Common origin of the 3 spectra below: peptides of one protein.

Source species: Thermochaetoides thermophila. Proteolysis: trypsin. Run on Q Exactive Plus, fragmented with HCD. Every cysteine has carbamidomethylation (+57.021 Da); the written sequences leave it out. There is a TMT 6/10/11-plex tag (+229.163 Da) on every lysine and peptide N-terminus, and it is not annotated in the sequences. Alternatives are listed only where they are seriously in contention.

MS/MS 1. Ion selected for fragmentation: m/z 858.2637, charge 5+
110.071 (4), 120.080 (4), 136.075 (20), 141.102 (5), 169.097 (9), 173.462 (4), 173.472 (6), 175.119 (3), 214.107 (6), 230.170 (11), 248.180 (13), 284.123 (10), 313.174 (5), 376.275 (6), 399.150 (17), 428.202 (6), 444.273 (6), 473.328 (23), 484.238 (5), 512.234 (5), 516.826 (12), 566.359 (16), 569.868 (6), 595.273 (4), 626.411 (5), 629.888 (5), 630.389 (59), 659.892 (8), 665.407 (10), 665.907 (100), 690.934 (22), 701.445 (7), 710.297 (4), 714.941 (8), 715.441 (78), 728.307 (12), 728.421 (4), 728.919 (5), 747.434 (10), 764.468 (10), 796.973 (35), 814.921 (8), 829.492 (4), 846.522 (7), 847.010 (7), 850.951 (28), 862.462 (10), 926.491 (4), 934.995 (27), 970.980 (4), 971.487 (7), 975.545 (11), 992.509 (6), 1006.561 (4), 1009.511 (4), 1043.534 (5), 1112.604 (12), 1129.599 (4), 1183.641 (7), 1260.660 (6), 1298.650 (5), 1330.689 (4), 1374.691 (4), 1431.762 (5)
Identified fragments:
175.119	y1
747.434	y7
862.462	y8
975.545	y9
1112.604	y10
1183.641	y11
1431.762	y13
850.951	y16++
934.995	y18++
992.509	y19++
1298.650	y25++
516.826	b6++
566.359	b7++
630.389	b8++
665.907	b9++
715.441	b10++
796.973	b11++
926.491	y18-NH3++
141.102	internal PA-CO
169.097	internal PA
284.123	internal PAD
399.150	internal PADD
512.234	internal PADDL
110.071	immonium H
120.080	immonium F
136.075	immonium Y
230.170	cleaved tag
Shortlist: {"KGSITSVQAVYVPADDLTDPAPATTFAHLDATTVLSR": 0.99}

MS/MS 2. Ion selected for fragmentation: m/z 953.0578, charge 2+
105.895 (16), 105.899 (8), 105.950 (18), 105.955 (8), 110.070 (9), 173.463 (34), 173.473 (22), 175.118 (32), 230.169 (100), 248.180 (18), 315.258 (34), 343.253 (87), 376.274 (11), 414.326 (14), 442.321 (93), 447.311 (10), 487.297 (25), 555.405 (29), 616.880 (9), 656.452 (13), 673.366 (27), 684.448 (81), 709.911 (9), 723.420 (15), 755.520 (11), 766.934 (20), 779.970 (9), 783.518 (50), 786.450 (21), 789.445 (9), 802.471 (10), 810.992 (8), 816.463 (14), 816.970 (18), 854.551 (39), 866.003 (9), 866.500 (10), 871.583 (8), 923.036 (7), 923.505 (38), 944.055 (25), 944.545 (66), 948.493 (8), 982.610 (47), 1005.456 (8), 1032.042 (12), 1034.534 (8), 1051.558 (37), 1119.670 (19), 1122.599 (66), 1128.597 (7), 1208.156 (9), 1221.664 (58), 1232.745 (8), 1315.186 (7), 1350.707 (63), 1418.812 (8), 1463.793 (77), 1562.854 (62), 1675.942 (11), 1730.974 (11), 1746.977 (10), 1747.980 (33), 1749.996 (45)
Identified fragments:
175.118	y1
487.297	y4
673.366	y6
786.450	y7
923.505	y8
1051.558	y9
1122.599	y10
1221.664	y11
1350.707	y12
1463.793	y13
1562.854	y14
343.253	b1
442.321	b2
555.405	b3
684.448	b4
783.518	b5
854.551	b6
982.610	b7
1119.670	b8
1232.745	b9
616.880	b9++
1418.812	b11
709.911	b11++
766.934	b12++
816.463	b13++
866.003	b14++
1034.534	y9-NH3
315.258	a1
414.326	a2
656.452	a4
755.520	a5
944.055	precursor-H2O++
944.545	precursor-NH3++
110.070	immonium H
230.169	cleaved tag
816.970	b13++ iso1
866.500	b14++ iso1
Shortlist: {"LVLEVAQHLGENVVR": 0.99}

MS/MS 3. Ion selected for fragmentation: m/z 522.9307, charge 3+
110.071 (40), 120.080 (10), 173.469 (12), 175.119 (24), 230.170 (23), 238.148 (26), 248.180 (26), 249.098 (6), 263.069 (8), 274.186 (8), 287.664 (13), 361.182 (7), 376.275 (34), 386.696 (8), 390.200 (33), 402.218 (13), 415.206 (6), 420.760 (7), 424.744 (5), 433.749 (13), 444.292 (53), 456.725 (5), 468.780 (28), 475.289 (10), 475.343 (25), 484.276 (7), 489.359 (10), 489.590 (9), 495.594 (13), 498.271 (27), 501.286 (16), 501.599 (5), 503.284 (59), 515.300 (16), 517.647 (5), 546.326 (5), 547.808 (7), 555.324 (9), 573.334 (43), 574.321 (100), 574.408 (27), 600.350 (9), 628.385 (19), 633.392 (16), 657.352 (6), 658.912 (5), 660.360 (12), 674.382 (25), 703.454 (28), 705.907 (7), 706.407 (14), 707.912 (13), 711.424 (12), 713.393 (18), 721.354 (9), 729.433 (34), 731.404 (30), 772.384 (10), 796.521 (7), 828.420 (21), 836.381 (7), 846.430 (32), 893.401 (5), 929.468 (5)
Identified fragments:
175.119	y1
274.186	y2
444.292	y4
573.334	y5
674.382	y6
731.404	y7
846.430	y8
390.200	b1
503.284	b2
574.321	b3
721.354	b4
836.381	b5
893.401	b6
555.324	y5-H2O
657.352	y6-NH3
713.393	y7-H2O
828.420	y8-H2O
415.206	y8-NH3++
929.468	y9-CH4SO
772.384	b5-CH4SO
475.289	a2
546.326	a3
501.599	precursor-CH4SO+++
263.069	internal M[Oxidation]D
230.170	cleaved tag
Shortlist: {"CIAM[Oxidation]DGTEGLVR": 0.99}

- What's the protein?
  ATP synthase subunit beta (CTHT_0006240, G0RYC9, Chaetomium thermophilum).

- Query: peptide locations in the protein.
  LVLEVAQHLGENVVR (88-102), CIAMDGTEGLVR (103-114), KGSITSVQAVYVPADDLTDPAPATTFAHLDATTVLSR (343-379).

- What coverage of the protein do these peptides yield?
  Coverage 12% (64/524 residues).